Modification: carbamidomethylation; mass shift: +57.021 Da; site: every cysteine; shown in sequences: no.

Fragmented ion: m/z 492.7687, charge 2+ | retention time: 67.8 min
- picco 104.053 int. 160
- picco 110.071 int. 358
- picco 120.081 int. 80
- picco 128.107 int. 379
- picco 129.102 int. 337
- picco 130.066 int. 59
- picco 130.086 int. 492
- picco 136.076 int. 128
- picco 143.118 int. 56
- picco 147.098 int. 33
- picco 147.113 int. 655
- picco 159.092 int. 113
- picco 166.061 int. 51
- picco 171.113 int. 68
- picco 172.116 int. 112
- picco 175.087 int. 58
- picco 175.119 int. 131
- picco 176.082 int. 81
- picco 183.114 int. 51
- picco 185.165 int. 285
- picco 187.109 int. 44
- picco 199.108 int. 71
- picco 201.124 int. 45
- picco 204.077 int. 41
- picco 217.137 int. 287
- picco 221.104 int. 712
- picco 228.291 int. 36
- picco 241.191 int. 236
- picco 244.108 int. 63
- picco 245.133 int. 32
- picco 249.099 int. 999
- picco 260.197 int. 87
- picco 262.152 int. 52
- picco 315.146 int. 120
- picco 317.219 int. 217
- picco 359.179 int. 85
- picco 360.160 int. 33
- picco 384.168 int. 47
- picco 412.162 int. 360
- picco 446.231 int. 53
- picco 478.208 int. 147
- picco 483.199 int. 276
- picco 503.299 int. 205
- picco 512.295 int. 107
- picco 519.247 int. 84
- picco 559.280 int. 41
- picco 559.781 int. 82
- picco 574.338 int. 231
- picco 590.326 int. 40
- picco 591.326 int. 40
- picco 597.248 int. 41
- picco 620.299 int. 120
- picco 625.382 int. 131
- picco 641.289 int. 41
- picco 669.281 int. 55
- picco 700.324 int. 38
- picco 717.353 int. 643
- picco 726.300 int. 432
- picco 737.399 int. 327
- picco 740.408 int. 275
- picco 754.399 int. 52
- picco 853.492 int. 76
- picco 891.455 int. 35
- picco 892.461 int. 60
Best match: MLDLSHIR (confidence 90%)
Modifications: none
Precursor mass error: +0.6 ppm
Intensity explained: 15%
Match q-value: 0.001
Residues whose order the peaks leave open: S5-I7
Assignments:
175.119	y1 +R
512.295	y4 +SHI
625.382	y5 +L
740.408	y6 +D
853.492	y7 +L
245.133	b2 +ML
360.160	b3 +D
217.137	a2
104.053	immonium M
110.071	immonium H

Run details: The sample was taken from Bombyx mori. The sample: material: whole animal; time: egg, freshly laid (white); stage: egg. The peptides come from proteins digested with trypsin. Run on Orbitrap Exploris 480, fragmented with HCD.